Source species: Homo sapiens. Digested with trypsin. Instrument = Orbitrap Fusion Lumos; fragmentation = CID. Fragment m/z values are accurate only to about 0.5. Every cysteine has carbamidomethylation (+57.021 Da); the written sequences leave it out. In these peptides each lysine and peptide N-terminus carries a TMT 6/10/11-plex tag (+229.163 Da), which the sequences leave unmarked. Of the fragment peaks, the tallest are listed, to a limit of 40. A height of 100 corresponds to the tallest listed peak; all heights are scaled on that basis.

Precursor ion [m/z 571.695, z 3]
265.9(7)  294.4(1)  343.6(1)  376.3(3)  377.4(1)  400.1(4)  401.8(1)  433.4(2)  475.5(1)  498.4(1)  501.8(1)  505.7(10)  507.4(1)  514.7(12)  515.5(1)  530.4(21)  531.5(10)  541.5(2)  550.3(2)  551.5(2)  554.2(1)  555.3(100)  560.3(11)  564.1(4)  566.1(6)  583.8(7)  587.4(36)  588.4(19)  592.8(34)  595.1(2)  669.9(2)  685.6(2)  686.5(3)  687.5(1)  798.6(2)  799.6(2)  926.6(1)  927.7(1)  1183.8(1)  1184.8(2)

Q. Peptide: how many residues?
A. It has 13 residues.

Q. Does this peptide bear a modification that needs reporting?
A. No, nothing to report.

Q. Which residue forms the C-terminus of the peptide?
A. K (lysine).

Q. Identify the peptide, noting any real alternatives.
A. GTLIAIQTVGPGK (prob. 99%)

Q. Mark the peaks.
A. 376.3 y1, 433.4 y2, 530.4 y3, 265.9 y3++, 587.4 y4, 686.5 y5, 685.6 b5, 798.6 b6, 400.1 b6++, 926.6 b7, 564.1 b9++, 1183.8 b10, 592.8 b10++, 555.3 b9-H2O++, 514.7 b8++ or y8++, 566.1 prec-H2O+++, 377.4 y1 isotope, 531.5 y3 isotope, 588.4 y4 isotope, 687.5 y5 isotope